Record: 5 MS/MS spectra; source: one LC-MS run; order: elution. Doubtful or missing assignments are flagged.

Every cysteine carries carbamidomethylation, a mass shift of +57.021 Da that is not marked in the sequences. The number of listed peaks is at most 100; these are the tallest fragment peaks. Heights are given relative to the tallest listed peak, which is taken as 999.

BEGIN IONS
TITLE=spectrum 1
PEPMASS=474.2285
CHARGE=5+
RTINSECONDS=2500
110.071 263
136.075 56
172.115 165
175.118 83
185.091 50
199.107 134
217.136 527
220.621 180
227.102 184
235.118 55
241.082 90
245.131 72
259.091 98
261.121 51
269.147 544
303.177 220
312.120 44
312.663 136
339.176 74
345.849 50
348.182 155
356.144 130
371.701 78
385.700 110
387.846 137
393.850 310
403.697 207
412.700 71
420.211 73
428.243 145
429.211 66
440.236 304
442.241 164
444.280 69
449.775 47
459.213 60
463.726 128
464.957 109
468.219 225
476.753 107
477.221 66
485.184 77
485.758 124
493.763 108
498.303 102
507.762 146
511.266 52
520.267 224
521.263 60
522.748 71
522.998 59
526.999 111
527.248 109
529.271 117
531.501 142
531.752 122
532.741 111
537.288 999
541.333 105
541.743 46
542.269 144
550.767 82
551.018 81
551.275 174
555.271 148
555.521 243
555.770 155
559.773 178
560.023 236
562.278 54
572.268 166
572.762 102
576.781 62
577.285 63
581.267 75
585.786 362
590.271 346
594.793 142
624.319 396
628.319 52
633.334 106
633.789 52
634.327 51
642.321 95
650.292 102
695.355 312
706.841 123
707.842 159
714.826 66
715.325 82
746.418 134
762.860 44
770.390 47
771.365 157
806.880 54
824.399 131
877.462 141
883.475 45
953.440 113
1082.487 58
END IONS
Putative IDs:
1. MLFRLSEHSSPEEEASPHQR - 0.99
Formula: C100H155N31O34S; Share of listed intensity explained: 60%; Taxon: Homo sapiens
Assigned peaks: y(1) = 175.12, y(2) = 303.18, y(3) = 440.24, y(3)^2 = 220.62, y(4) = 537.29, y(4)^2 = 269.15, y(5) = 624.32, y(5)^2 = 312.66, y(6) = 695.36, y(6)^2 = 348.18, y(7) = 824.40, y(7)^2 = 412.70, y(8) = 953.44, y(8)^2 = 477.22, y(9) = 1082.49, y(9)^2 = 541.74, y(10)^2 = 590.27, y(10)^3 = 393.85, y(11)^2 = 633.79, b(2) = 245.13, b(7) = 877.46, b(8)^2 = 507.76, b(9)^2 = 551.28, b(10)^2 = 594.79, b(11)^3 = 429.21, b(12)^2 = 707.84, y(4)-17 = 520.27, y(6)-18^2 = 339.18, y(7)-18^2 = 403.70, y(8)-18^2 = 468.22, y(9)-18^2 = 532.74, y(10)-18^2 = 581.27, b(9)-18^2 = 542.27, b(10)-18^2 = 585.79, a(2) = 217.14, SP internal = 185.09, PE-28 internal = 199.11, PE internal = 227.10, PH internal = 235.12, EE-18 internal = 241.08, EE internal = 259.09, PEE internal = 356.14, PEEE internal = 485.18, Imm-H = 110.07

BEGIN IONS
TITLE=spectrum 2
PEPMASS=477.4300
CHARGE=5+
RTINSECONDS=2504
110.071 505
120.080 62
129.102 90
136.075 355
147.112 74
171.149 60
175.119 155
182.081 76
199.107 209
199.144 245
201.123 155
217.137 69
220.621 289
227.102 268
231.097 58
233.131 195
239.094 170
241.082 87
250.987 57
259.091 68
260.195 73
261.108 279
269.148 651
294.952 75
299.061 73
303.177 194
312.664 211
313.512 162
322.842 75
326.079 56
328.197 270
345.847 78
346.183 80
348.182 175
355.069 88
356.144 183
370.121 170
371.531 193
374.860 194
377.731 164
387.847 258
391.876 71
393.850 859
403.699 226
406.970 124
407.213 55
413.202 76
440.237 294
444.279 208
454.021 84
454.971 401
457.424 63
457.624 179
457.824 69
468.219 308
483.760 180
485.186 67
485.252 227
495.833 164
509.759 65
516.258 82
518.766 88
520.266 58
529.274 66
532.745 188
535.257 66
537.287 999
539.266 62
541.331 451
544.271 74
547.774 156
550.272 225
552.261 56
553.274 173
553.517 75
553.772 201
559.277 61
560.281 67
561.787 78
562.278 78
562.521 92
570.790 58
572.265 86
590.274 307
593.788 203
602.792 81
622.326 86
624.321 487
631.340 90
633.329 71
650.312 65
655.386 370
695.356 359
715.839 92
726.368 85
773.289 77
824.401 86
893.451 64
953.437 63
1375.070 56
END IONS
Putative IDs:
1. M(ox)LFRLSEHSSPEEEASPHQR - 0.99
Formula: C100H155N31O35S; Share of listed intensity explained: 50%; Taxon: Homo sapiens
Assigned peaks: y(1) = 175.12, y(2) = 303.18, y(3) = 440.24, y(3)^2 = 220.62, y(4) = 537.29, y(4)^2 = 269.15, y(5) = 624.32, y(5)^2 = 312.66, y(6) = 695.36, y(6)^2 = 348.18, y(7) = 824.40, y(8) = 953.44, y(10)^2 = 590.27, y(10)^3 = 393.85, b(7) = 893.45, b(9)^2 = 559.28, b(10)^2 = 602.79, b(12)^2 = 715.84, y(4)-17 = 520.27, y(7)-18^2 = 403.70, y(8)-18^2 = 468.22, y(9)-18^2 = 532.75, b(9)-18^2 = 550.27, b(10)-18^2 = 593.79, a(2) = 233.13, PE-28 internal = 199.11, LS internal = 201.12, PE internal = 227.10, EE-28 internal = 231.10, EE-18 internal = 241.08, EE internal = 259.09, PEE internal = 356.14, PEEE internal = 485.19, Imm-H = 110.07, Imm-F = 120.08

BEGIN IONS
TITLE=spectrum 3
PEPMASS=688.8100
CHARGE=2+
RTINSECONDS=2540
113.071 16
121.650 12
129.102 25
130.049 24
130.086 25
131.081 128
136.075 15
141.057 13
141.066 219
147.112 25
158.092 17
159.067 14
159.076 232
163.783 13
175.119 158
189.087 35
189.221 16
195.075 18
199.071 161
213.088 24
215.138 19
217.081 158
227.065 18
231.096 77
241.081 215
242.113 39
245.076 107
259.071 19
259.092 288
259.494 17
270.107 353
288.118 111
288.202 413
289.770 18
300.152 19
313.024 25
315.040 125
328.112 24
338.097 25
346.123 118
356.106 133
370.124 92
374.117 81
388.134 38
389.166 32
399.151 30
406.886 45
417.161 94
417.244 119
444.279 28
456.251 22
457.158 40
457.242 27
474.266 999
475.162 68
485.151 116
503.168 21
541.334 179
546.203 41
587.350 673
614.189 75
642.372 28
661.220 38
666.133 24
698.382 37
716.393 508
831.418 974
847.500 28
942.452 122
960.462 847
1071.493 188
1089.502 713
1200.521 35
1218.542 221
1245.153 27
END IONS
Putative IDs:
1. ASEEEDELGELR - 0.99
Formula: C55H89N15O26; Share of listed intensity explained: 87%; Taxon: Homo sapiens
Assigned peaks: y(1) = 175.12, y(2) = 288.20, y(3) = 417.24, y(4) = 474.27, y(5) = 587.35, y(6) = 716.39, y(7) = 831.42, y(8) = 960.46, y(9) = 1089.50, y(10) = 1218.54, b(2) = 159.08, b(3) = 288.12, b(4) = 417.16, b(5) = 546.20, y(1)-17 = 158.09, y(4)-18 = 456.25, y(4)-17 = 457.24, y(6)-18 = 698.38, y(8)-18 = 942.45, y(9)-18 = 1071.49, b(2)-18 = 141.07, b(3)-18 = 270.11, b(4)-18 = 399.15, a(2) = 131.08, a(4) = 389.17, SE-28 internal = 189.09, SE-18 internal = 199.07, SE internal = 217.08, ED-18 internal = 227.07, EE-28 internal = 231.10, EE-18 internal = 241.08, ED internal = 245.08, EE internal = 259.09, SEE-18 internal = 328.11, SEE internal = 346.12, EED-18 internal = 356.11, EEE-18 internal = 370.12, EED internal = 374.12, EEE internal = 388.13

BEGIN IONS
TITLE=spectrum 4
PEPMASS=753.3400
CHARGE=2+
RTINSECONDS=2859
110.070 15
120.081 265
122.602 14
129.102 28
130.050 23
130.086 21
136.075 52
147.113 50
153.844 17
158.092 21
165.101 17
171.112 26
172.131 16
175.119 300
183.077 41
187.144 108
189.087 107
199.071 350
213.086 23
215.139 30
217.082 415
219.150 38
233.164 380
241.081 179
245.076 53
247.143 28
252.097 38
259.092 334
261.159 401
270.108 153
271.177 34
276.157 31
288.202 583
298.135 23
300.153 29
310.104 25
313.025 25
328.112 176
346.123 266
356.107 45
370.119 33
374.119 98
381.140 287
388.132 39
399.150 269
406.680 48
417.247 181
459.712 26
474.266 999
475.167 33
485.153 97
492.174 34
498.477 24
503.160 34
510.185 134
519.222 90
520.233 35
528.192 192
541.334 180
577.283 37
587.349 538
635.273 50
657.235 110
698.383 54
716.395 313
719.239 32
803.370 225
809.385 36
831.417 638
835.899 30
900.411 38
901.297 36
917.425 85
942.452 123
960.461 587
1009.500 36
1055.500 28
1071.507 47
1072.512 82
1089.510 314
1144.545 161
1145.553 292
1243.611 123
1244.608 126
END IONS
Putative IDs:
1. Q(deam)ASEEEDELGELR - 0.50
2. QASEEEDELGELR isolated at M+1 - 0.40
A deamidated peptide is hard to tell from a heavier isotope of the unmodified one.
Taxon: Homo sapiens
Assigned peaks, assuming the first: y(1) = 175.12, y(2) = 288.20, y(3) = 417.25, y(4) = 474.27, y(5) = 587.35, y(6) = 716.40, y(7) = 831.42, y(8) = 960.46, y(9) = 1089.51, y(1)-17 = 158.09, y(2)-17 = 271.18, y(6)-18 = 698.38, y(8)-18 = 942.45, b(2)-18 = 183.08, b(3)-18 = 270.11, b(4)-18 = 399.15, b(5)-18 = 528.19, b(6)-18 = 657.24, b(8)-18 = 901.30, LG internal = 171.11, SE-28 internal = 189.09, SE-18 internal = 199.07, SE internal = 217.08, EE-18 internal = 241.08, ED internal = 245.08, EE internal = 259.09, ELG internal = 300.15, SEE-18 internal = 328.11, SEE internal = 346.12, EED-18 internal = 356.11, EED internal = 374.12, EEE internal = 388.13, SEEE internal = 475.17, EEED internal = 503.16

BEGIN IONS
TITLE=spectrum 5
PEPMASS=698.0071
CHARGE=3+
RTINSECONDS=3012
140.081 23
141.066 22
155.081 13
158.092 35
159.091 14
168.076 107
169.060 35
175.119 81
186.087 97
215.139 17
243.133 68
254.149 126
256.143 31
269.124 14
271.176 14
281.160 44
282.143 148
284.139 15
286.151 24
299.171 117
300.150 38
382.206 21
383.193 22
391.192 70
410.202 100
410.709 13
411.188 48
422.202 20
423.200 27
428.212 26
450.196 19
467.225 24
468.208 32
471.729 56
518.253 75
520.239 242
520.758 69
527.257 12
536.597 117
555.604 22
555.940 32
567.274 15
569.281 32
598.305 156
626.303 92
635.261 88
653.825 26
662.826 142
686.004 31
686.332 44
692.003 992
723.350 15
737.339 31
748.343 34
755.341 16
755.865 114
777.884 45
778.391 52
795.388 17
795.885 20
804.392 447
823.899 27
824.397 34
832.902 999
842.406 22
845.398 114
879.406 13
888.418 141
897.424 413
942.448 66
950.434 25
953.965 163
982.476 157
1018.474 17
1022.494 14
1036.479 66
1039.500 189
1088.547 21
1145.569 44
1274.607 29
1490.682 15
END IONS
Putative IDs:
1. QGLEGPWERPPPLDESER - 0.99
Formula: C91H138N26O31; Share of listed intensity explained: 81%; Taxon: Homo sapiens
Assigned peaks: y(1) = 175.12, y(3) = 391.19, y(4) = 520.24, y(5) = 635.26, y(6) = 748.34, y(7) = 845.40, y(7)^2 = 423.20, y(8) = 942.45, y(8)^2 = 471.73, y(9) = 1039.50, y(10)^2 = 598.31, y(11)^2 = 662.83, y(12)^2 = 755.87, y(13)^2 = 804.39, y(14)^2 = 832.90, y(16)^2 = 953.97, y(17)^2 = 982.48, b(2) = 186.09, b(3) = 299.17, b(4) = 428.21, b(9)^2 = 527.26, y(2)-18 = 286.15, y(11)-18^2 = 653.83, y(13)-18^2 = 795.39, y(13)-17^2 = 795.89, y(14)-18^2 = 823.90, y(14)-17^2 = 824.40, y(15)-18^2 = 888.42, b(2)-18 = 168.08, b(2)-17 = 169.06, b(3)-18 = 281.16, b(3)-17 = 282.14, b(4)-18 = 410.20, b(4)-17 = 411.19, b(5)-18 = 467.23, b(5)-17 = 468.21, b(9)-17 = 1036.48, b(9)-18^2 = 518.25, b(10)-17^2 = 567.27, b(14)-18^2 = 777.88, b(15)-18^2 = 842.41, a(2) = 158.09, a(3) = 271.18, precursor-18^3 = 692.00, GP internal = 155.08, LE-28 internal = 215.14, LE internal = 243.13, PW-28 internal = 256.14, PW internal = 284.14, PWER internal = 569.28, Imm-W = 159.09, b(14)-18^2 M+1 = 778.39

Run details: Sample organism: Homo sapiens. The spectra were recorded with HCD fragmentation.